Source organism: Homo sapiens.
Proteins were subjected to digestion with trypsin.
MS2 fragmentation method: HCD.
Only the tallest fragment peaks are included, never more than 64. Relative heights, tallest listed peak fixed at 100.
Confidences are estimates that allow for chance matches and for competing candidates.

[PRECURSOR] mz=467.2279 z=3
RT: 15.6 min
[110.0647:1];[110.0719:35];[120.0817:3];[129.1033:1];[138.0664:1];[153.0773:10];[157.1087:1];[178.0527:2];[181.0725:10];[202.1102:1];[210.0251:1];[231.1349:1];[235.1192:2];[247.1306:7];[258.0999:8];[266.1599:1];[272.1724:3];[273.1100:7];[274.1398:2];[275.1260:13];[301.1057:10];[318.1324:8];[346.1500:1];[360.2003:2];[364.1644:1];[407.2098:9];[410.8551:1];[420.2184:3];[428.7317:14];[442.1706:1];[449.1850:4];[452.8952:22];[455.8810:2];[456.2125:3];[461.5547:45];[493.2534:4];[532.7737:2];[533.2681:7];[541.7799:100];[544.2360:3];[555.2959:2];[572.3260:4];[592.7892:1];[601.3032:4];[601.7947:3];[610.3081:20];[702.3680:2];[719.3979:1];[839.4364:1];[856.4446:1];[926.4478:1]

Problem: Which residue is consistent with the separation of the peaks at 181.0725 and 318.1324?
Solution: Subtraction gives 137.0599, which matches the residue mass of histidine (H) (137.0589).

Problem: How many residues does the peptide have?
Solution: It contains 11 residues.

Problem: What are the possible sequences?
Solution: (carb)-HHPEHFSGRPR
How sure: 0.85
Runners-up: none of these (prob. 0.15)

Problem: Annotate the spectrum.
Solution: 110.0719 imm. H, 120.0817 imm. F, 153.0773 a1, 157.1087 y1-H2O, 181.0725 b1, 235.1192 internal HP, 272.1724 y2, 318.1324 b2, 346.1500 internal HPE-H2O, 360.2003 y6 2+, 364.1644 internal HPE, 407.2098 y10 3+, 420.2184 y7-NH3 2+, 428.7317 y7 2+, 461.5547 prec-NH3 3+, 493.2534 y8 2+, 532.7737 y9-H2O 2+, 533.2681 y9-NH3 2+, 541.7799 y9 2+, 555.2959 y5-NH3, 572.3260 y5, 601.3032 y10-H2O 2+, 601.7947 y10-NH3 2+, 610.3081 y10 2+, 702.3680 y6-NH3, 719.3979 y6, 839.4364 y7-NH3